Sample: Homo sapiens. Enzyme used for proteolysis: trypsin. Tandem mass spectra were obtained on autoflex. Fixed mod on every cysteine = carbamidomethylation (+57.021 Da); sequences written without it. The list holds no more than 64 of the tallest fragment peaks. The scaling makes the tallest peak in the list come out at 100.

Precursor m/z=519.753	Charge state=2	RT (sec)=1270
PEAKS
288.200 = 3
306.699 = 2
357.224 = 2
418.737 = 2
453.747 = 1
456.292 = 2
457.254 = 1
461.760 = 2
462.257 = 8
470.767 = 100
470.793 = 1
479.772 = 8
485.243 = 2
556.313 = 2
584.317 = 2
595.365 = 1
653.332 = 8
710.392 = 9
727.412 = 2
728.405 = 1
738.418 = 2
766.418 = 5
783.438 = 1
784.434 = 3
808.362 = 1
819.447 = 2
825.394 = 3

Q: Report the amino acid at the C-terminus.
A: R (arginine).

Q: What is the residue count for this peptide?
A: Number of residues: 8.

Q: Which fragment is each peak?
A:
y_2+ 288.200
y_6+ 825.394
b_4+ 485.243
b_5+ 584.317
y_3-H3PO4+ 357.224
y_4-H3PO4+ 456.292
y_5-H3PO4++ 306.699
y_6-H3PO4+ 727.412
y_6-NH3+ 808.362
b_6-H3PO4+ 653.332
b_7-H3PO4+ 766.418
a_4+ 457.254
precursor-H3PO4++ 470.767

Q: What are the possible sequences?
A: NVDRVS[Phospho]IR (almost certain)

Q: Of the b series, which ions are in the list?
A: b4 and b5.

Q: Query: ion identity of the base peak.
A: The identity of the m/z 470.767 peak is precursor-H3PO4++: the whole peptide after loss of phosphoric acid.